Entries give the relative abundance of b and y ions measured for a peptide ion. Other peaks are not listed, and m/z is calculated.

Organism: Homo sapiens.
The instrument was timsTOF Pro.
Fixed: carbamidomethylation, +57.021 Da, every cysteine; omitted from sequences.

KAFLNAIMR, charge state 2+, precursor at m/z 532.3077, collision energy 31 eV
200.139 38 b(2)
306.159 25 y(2)
347.208 16 b(3)
419.243 18 y(3)
460.292 6 b(4)
490.281 56 y(4)
604.324 72 y(5)
645.372 24 b(6)
717.408 100 y(6)
758.456 22 b(7)
864.476 81 y(7)
935.513 46 y(8)

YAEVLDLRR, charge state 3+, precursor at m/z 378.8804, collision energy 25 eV
222.656 25 y(3)++
331.220 57 y(2)
336.711 34 y(5)++
364.150 66 b(3)
386.245 63 y(6)++
444.304 100 y(3)
450.767 71 y(7)++
486.285 84 y(8)++
559.331 60 y(4)
672.415 34 y(5)
771.484 24 y(6)

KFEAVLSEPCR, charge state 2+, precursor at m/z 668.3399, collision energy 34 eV
276.171 28 b(2)
405.213 45 b(3)
432.202 76 y(3)
476.250 49 b(4)
561.245 41 y(4)
575.319 38 b(5)
648.277 57 y(5)
688.403 20 b(6)
761.361 37 y(6)
775.435 28 b(7)
860.429 39 y(7)
931.467 45 y(8)
1060.509 100 y(9)
1207.578 12 y(10)

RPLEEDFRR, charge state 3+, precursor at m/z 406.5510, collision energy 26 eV
239.648 100 y(3)++
254.161 38 b(2)
297.161 30 y(4)++
331.220 10 y(2)
367.245 24 b(3)
426.204 27 y(6)++
478.288 13 y(3)
482.746 28 y(7)++
496.288 36 b(4)
522.267 35 b(8)++
531.272 24 y(8)++
593.315 22 y(4)
625.330 23 b(5)
722.358 3 y(5)
740.357 25 b(6)
851.401 13 y(6)
964.485 12 y(7)

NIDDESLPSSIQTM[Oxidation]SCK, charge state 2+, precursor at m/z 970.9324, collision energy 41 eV
228.134 54 b(2)
343.161 36 b(3)
394.175 30 y(3)
458.188 18 b(4)
541.211 59 y(4)
587.231 62 b(5)
642.259 54 y(5)
674.263 85 b(6)
770.317 53 y(6)
787.347 74 b(7)
883.401 16 y(7)
884.400 5 b(8)
970.433 44 y(8)
971.432 39 b(9)
1057.465 10 y(9)
1058.464 18 b(10)
1154.518 100 y(10)
1171.548 5 b(11)
1267.602 7 y(11)
1354.634 16 y(12)
1483.677 14 y(13)

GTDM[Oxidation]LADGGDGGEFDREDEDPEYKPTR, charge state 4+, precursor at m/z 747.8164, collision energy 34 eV
332.692 48 y(5)++
373.219 39 y(3)
421.139 32 b(4)
445.740 100 y(7)++
501.314 31 y(4)
503.254 60 y(8)++
534.223 49 b(5)
567.775 47 y(9)++
605.260 42 b(6)
664.378 43 y(5)
720.287 35 b(7)
777.308 16 b(8)
793.420 41 y(6)
890.473 40 y(7)
963.429 23 y(15)++
991.940 49 y(16)++
1020.451 30 y(17)++
1192.499 26 y(21)++
1228.018 27 y(22)++

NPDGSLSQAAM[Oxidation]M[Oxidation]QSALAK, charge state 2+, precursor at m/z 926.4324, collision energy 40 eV
218.150 32 y(2)
327.130 58 b(3)
331.234 39 y(3)
384.151 9 b(4)
402.271 44 y(4)
471.183 39 b(5)
489.303 16 y(5)
584.267 100 b(6)
617.362 19 y(6)
671.299 16 b(7)
764.397 23 y(7)
799.358 31 b(8)
870.395 31 b(9)
911.432 32 y(8)
941.432 27 b(10)
982.470 16 y(9)
1053.507 8 y(10)
1088.468 20 b(11)
1181.565 42 y(11)
1268.597 16 y(12)
1363.562 20 b(13)
1381.681 18 y(13)
1450.594 22 b(14)
1521.631 19 b(15)
1525.735 7 y(15)

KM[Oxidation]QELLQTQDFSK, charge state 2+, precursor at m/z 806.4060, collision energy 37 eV
234.145 48 y(2)
276.138 55 b(2)
381.213 23 y(3)
404.196 40 b(3)
496.240 25 y(4)
533.239 14 b(4)
624.299 62 y(5)
646.323 28 b(5)
725.346 100 y(6)
759.407 26 b(6)
853.405 26 y(7)
887.466 6 b(7)
966.489 19 y(8)
1208.616 5 y(10)
1231.599 23 b(10)

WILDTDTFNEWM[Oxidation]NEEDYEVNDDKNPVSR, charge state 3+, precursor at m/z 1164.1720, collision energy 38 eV
300.171 75 b(2)
413.255 44 b(3)
465.736 100 y(8)++
522.757 55 y(9)++
528.282 45 b(4)
572.315 46 y(5)
629.329 43 b(5)
636.813 26 y(11)++
718.344 80 y(12)++
744.356 61 b(6)
775.858 79 y(13)++
815.437 68 y(7)
840.379 33 y(14)++
845.404 58 b(7)
992.472 55 b(8)
1035.439 55 y(17)++
1106.515 37 b(9)
1128.479 58 y(18)++
1250.022 48 y(20)++
1272.618 26 y(11)
1323.556 63 y(21)++
1374.080 54 y(22)++
1431.593 31 y(23)++
1482.117 56 y(24)++
1539.631 23 y(25)++
1568.673 11 b(12)

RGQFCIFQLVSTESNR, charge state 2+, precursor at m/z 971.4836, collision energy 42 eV
342.188 61 b(3)
376.194 46 y(3)
649.287 20 b(5)
693.316 62 y(6)
762.372 18 b(6)
909.440 100 b(7)
1037.499 61 b(8)
1180.596 16 y(10)
1249.651 36 b(10)
1336.683 46 b(11)

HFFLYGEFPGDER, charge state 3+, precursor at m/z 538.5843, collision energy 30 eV
285.135 53 b(2)
287.135 49 y(5)++
304.162 100 y(2)
419.188 65 y(3)
432.203 45 b(3)
476.210 39 y(4)
545.287 55 b(4)
573.263 88 y(5)
708.350 47 b(5)
720.317 15 b(12)++
720.331 48 y(6)
765.372 32 b(6)
849.374 17 y(7)
894.414 36 b(7)
906.395 26 y(8)
1041.483 14 b(8)
1069.458 20 y(9)

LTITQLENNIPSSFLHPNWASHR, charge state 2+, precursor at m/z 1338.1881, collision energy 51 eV
770.369 91 y(6)
867.422 54 y(7)
913.499 52 b(8)
1004.481 83 y(8)
1535.750 100 y(13)

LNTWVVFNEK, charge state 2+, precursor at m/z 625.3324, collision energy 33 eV
228.134 32 b(2)
276.155 39 y(2)
329.182 9 b(3)
390.198 64 y(3)
515.261 45 b(4)
537.267 46 y(4)
636.335 100 y(5)
735.404 32 y(6)
860.466 8 b(7)
921.483 34 y(7)
1022.531 15 y(8)
1136.573 30 y(9)